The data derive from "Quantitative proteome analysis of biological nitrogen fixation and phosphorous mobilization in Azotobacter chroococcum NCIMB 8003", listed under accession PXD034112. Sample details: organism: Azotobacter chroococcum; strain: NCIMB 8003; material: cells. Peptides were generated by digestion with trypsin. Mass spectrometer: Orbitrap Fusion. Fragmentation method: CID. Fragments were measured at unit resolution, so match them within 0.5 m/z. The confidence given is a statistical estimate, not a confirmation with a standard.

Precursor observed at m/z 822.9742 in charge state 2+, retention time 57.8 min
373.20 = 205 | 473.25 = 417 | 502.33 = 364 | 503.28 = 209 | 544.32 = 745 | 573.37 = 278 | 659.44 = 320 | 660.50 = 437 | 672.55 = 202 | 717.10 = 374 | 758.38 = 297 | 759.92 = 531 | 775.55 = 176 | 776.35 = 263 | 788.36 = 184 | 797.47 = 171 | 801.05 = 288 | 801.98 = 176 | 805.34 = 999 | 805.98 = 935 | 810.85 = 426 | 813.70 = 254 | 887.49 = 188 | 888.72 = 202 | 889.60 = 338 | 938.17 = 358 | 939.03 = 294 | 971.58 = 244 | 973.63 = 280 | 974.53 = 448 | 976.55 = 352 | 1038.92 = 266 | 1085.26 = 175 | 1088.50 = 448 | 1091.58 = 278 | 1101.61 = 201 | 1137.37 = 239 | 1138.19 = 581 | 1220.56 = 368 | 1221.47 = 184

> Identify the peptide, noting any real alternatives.
LVIVEDFAVDAPKTK, 0.99

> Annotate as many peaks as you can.
473.25 y(4) | 544.32 y(5) | 659.44 y(6) | 758.38 y(7) | 976.55 y(9) | 1091.58 y(10) | 1220.56 y(11) | 660.50 y(12)++ | 717.10 y(13)++ | 887.49 b(8) | 1101.61 b(10) | 1221.47 y(11) 13C